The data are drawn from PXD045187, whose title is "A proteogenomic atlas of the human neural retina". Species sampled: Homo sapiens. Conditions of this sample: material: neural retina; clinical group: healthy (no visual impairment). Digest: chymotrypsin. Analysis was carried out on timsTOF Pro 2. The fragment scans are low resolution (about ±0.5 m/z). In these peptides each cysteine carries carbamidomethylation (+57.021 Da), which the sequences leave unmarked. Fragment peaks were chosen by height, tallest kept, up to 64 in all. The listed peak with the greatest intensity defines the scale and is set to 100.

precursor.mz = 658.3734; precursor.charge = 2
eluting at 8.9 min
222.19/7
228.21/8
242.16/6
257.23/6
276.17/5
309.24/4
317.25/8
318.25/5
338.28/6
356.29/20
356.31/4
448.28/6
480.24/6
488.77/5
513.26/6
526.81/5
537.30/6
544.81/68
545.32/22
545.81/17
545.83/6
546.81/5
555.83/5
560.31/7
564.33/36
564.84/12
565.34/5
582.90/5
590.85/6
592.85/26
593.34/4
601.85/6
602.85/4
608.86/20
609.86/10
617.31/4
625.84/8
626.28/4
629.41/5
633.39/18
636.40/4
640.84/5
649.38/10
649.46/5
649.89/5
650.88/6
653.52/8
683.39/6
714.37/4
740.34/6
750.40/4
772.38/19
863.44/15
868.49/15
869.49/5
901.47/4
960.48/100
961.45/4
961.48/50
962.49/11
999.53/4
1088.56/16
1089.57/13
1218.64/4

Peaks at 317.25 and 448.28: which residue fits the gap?
Gap: 131.03 | Match: methionine (M) | Residue mass: 131.04

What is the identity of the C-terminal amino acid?
The residue is leucine or isoleucine (L/I).

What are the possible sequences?
VKKPDDGKMKGL [0.99]

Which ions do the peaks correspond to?
317.25 = y3 +KGL; 448.28 = y4 +M; 633.39 = y6 +GK; 863.44 = y8 +DD; 960.48 = y9 +P; 1088.56 = y10 +K; 544.81 = y10^2; 608.86 = y11^2 +K; 228.21 = b2 +VK; 356.29 = b3 +K; 683.39 = b6 +PDD; 740.34 = b7 +G; 868.49 = b8 +K; 999.53 = b9 +M; 564.33 = b10^2 +K; 592.85 = b11^2 +G; 338.28 = b3-H2O; 649.38 = parent-H2O^2; 869.49 = b8 13C; 961.45 = y9 13C; 1089.57 = y10 13C